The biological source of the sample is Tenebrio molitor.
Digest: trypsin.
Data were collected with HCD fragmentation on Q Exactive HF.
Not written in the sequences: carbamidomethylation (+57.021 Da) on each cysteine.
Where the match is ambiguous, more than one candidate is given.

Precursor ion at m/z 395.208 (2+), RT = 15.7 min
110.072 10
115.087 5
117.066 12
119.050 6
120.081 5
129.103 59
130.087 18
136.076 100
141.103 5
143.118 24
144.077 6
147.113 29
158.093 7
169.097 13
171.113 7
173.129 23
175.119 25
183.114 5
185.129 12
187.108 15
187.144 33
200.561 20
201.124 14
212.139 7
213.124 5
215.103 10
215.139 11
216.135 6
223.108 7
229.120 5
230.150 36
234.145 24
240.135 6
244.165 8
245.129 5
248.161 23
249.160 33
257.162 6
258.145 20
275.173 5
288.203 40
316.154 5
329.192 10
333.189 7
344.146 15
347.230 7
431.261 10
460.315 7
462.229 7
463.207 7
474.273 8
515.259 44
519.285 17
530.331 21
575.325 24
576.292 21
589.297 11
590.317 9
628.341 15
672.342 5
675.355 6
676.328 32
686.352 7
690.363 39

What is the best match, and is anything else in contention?
- ISDADIR, 0.95

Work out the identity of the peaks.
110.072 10 n/a
115.087 5 n/a
117.066 12 n/a
119.050 6 n/a
120.081 5 n/a
129.103 59 n/a
130.087 18 n/a
136.076 100 n/a
141.103 5 n/a
143.118 24 n/a
144.077 6 n/a
147.113 29 n/a
158.093 7 y1-NH3
169.097 13 n/a
171.113 7 n/a
173.129 23 a2
175.119 25 y1
183.114 5 b2-H2O
185.129 12 n/a
187.108 15 n/a
187.144 33 n/a
200.561 20 n/a
201.124 14 b2
212.139 7 n/a
213.124 5 n/a
215.103 10 n/a
215.139 11 n/a
216.135 6 n/a
223.108 7 n/a
229.120 5 n/a
230.150 36 n/a
234.145 24 n/a
240.135 6 n/a
244.165 8 n/a
245.129 5 n/a
248.161 23 n/a
249.160 33 n/a
257.162 6 n/a
258.145 20 n/a
275.173 5 n/a
288.203 40 y2
316.154 5 b3
329.192 10 n/a
333.189 7 n/a
344.146 15 n/a
347.230 7 n/a
431.261 10 n/a
460.315 7 n/a
462.229 7 n/a
463.207 7 n/a
474.273 8 y4
515.259 44 n/a
519.285 17 n/a
530.331 21 n/a
575.325 24 n/a
576.292 21 n/a
589.297 11 y5
590.317 9 n/a
628.341 15 n/a
672.342 5 n/a
675.355 6 n/a
676.328 32 y6
686.352 7 n/a
690.363 39 n/a

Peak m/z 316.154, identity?
m/z 316.154: b3, the first 3 residues (ISD), charge 1+.

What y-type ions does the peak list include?
y1, y2, y4, y5 and y6.

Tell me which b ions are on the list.
b2 and b3.

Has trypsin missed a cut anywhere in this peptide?
There are none.